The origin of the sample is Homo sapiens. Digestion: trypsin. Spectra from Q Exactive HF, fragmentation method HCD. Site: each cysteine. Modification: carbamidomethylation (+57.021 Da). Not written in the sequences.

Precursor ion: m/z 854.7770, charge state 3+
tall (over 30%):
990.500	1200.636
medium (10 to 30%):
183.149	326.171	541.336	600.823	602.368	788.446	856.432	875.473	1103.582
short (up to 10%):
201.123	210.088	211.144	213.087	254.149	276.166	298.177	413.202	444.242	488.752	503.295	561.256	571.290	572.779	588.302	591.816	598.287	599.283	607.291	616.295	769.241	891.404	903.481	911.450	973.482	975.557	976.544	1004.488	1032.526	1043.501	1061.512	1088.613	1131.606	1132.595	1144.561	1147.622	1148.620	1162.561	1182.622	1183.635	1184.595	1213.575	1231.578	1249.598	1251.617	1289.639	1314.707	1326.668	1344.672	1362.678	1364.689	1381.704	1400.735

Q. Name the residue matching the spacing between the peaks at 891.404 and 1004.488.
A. The gap equals 113.084 and corresponds to leucine or isoleucine (L/I), which has a residue mass of 113.084.

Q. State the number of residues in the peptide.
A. A total of 24 residues.

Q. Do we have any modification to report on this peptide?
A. No modifications to list.

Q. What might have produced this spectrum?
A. {"SKDLGSSTDLGTSLPLDSWVNITR": "confident, 99%"}

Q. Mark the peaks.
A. int. LP-CO = 183.149 | int. SL = 201.123 | int. LP = 211.144 | y2 = 276.166 | int. SLP = 298.177 | int. PLD = 326.171 | int. PLDS = 413.202 | b4 = 444.242 | y4 = 503.295 | b12-H2O++ = 572.779 | b6 = 588.302 | y10-H2O++ = 591.816 | int. PLDSW = 599.283 | y10++ = 600.823 | y5 = 602.368 | b13-H2O++ = 616.295 | y6 = 788.446 | y7 = 875.473 | b9 = 891.404 | y8-NH3 = 973.482 | y8 = 990.500 | b10 = 1004.488 | b11-H2O = 1043.501 | b11 = 1061.512 | y9 = 1103.582 | b12-H2O = 1144.561 | b12 = 1162.561 | y10-H2O = 1182.622 | y10 = 1200.636 | b13-H2O = 1231.578 | b13 = 1249.598 | b14-H2O = 1344.672 | b14 = 1362.678 | y12 = 1400.735

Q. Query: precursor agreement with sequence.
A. Theoretical m/z 854.7730; mass error +4.6 ppm.

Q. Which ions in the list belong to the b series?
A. b4, b6, b9, b10, b11, b12, b13 and b14.